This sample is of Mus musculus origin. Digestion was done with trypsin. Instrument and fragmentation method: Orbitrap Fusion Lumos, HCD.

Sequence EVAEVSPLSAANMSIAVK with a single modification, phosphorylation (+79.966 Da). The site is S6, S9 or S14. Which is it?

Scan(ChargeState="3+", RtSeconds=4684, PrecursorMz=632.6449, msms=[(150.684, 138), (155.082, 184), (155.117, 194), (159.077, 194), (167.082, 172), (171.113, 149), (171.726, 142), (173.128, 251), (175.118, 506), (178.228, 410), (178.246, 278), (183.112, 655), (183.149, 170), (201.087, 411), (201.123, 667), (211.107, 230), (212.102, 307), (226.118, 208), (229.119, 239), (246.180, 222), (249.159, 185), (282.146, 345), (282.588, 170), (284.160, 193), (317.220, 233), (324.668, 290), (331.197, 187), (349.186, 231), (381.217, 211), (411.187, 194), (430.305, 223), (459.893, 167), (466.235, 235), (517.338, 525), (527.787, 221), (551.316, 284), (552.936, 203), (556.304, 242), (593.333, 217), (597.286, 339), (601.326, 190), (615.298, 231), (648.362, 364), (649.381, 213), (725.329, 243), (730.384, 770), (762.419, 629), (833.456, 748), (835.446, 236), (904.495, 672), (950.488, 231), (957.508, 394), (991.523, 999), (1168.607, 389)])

y12^2 at 601.326 and y10 at 991.523 can be matched with the modification on S6, but not with it on S9. There is a fit between y8 at 833.456, y9 at 904.495 and y10 at 991.523 and S6, and none between y8 at 833.456, y9 at 904.495 and y10 at 991.523 and S14. Site: S6. Peptide: EVAEVS[+79.9663]PLSAANMSIAVK.

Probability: 0.99
Identified fragments: a2 at 201.12, b2-H2O at 211.11, b2 at 229.12, y2 at 246.18, b3-H2O at 282.15, y3 at 317.22, b4-H2O at 411.19, y4 at 430.31, y5 at 517.34, b6-H3PO4 at 597.29, y12^2 at 601.33, y7 at 762.42, y8 at 833.46, y9 at 904.50, y10 at 991.52